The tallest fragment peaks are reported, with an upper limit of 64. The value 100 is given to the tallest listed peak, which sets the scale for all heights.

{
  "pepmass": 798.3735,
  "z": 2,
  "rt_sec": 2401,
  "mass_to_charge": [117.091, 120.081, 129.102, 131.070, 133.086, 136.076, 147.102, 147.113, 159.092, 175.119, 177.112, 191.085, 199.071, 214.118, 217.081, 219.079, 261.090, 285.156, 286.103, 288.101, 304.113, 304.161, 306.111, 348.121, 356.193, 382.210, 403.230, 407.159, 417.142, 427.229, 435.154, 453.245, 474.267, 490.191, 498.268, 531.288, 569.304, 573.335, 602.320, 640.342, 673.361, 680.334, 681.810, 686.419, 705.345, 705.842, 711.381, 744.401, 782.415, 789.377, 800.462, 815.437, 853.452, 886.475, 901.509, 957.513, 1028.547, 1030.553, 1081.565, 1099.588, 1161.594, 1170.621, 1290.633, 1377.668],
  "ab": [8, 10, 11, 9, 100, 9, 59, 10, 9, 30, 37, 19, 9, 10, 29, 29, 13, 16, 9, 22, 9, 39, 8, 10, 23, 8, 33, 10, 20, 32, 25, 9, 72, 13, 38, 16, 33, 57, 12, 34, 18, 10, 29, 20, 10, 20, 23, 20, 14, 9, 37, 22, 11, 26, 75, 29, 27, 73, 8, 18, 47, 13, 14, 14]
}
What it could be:
1. MSSEMETNIVAVER: 99%
Molecular formula: C64H110N18O25S2; Theoretical neutral mass: 1594.7331 Da; Precursor error: -0.4 ppm; Matched intensity: 48%; Cleavages seen: 12 of 13; Protein match: Multidrug resistance-associated protein 1 (ABCC1, P33527); Residues: 1250-1263; Neutral mass: 1594.732 Da; Residues the ladder does not order: M1-S2
Explained peaks: 175.119 [y1+]; 191.085 [a2+]; 199.071 [int(SE-H2O)]; 217.081 [int(SE)]; 219.079 [b2+]; 261.090 [int(EM)]; 286.103 [int(SSE-H2O)]; 288.101 [b3-H2O+]; 304.113 [int(SSE)]; 304.161 [y2+]; 306.111 [b3+]; 348.121 [int(SEM)]; 403.230 [y3+]; 407.159 [a4+]; 417.142 [b4-H2O+]; 435.154 [b4+]; 474.267 [y4+]; 573.335 [y5+]; 680.334 [y12-H2O++]; 686.419 [y6+]; 800.462 [y7+]; 901.509 [y8+]; 1030.553 [y9+]; 1161.594 [y10+]; 1290.633 [y11+]; 1377.668 [y12+]
Probable second peptide in the scan: AAAAAAAAAAAAAAAGAGAGAK/2 at m/z 798.93, with 147.113 [y1+]; 214.118 [b3+]; 285.156 [b4+]; 356.193 [b5+]; 427.229 [b6+]; 498.268 [b7+]; 531.288 [y7+]; 569.304 [b8+]; 640.342 [b9+]; 673.361 [y9+]; 711.381 [b10+]; 744.401 [y10+]; 782.415 [b11+]; 815.437 [y11+]; 853.452 [b12+]; 886.475 [y12+]; 957.513 [y13+]; 1028.547 [y14+]; 1099.588 [y15+]; 1170.621 [y16+]

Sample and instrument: Sample from Homo sapiens. Experimental condition: strain: HEK293T; material: TRIM72-bound microvesicle fraction (size exclusion chromatography); genotype: overexpression of 2xStrep-tagged human TRIM72; time: 48 h after transfection; extract: streptactin affinity purification and size exclusion fraction, FASP digest. Proteins were cut into peptides with trypsin. Instrument = Q Exactive; fragmentation = HCD.